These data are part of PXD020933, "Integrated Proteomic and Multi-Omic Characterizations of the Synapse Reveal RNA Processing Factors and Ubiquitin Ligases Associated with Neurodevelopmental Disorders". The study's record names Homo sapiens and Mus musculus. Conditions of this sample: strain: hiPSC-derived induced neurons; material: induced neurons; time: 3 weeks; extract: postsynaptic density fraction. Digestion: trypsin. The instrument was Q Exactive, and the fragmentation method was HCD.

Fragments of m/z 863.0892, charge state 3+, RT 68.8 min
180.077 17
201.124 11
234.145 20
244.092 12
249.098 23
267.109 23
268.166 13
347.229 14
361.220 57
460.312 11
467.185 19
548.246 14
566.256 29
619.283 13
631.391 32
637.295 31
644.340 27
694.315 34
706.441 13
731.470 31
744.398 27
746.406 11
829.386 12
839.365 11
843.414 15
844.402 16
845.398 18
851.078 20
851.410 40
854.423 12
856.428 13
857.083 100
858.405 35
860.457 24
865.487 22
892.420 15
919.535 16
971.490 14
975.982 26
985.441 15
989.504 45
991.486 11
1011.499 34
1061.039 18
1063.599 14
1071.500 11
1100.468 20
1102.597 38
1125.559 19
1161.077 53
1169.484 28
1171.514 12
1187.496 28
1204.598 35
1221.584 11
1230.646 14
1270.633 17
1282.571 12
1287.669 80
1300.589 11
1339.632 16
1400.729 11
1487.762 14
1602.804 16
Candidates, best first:
- (ac)-HSAEVAGYQDSIGQLENDLRNTK [80%]
Measured neutral mass: 2586.246 Da
Peak identities: 631.39 y5; 746.41 y6; 860.46 y7; 989.50 y8; 1102.60 y9; 1230.65 y10; 1287.67 y11; 644.34 y11++; 1487.76 y13; 744.40 y13++; 1602.80 y14; 975.98 y17++; 1011.50 y18++; 1061.04 y19++; 1125.56 y20++; 1161.08 y21++; 1204.60 y22++; 180.08 b1; 267.11 b2; 467.19 b4; 566.26 b5; 637.30 b6; 694.32 b7; 985.44 b9; 1100.47 b10; 1187.50 b11; 1300.59 b12; 971.49 y8-H2O; 1270.63 y11-NH3; 249.10 b2-H2O; 548.25 b5-H2O; 619.28 b6-H2O; 839.37 b8-H2O; 1169.48 b11-H2O; 1282.57 b12-H2O; 857.08 precursor-H2O+++; 201.12 SI internal; 244.09 QD internal